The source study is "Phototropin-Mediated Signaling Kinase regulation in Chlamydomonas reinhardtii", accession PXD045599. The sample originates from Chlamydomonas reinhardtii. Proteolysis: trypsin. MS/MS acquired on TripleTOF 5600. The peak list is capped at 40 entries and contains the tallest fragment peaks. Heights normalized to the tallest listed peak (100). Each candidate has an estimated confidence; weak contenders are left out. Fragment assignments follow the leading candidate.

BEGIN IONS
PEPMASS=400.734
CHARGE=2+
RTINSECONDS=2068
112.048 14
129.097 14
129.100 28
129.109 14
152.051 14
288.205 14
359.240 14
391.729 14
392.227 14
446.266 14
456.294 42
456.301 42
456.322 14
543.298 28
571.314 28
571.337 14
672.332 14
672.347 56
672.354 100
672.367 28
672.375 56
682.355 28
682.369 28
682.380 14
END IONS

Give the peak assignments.
| m/z | ion |
|---|---|
| 288.205 | y_2 |
| 391.729 | precursor-H2O++ |
| 392.227 | precursor-NH3++ |
| 456.294 | y_4 |
| 571.314 | y_5 |
| 672.367 | y_6 |

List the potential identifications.
* KTDAPLR - 98%

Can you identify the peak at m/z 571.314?
At m/z 571.314: y_5, corresponding to the last 5 residues (DAPLR), charge 1+.

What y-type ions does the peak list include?
y2, y4, y5 and y6.

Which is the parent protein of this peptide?
Elongation factor Tu, chloroplastic (CHLRE_12g498600v5, A0A2K3D3E1), residues 293 to 299 (other genes whose proteins hold it: 2).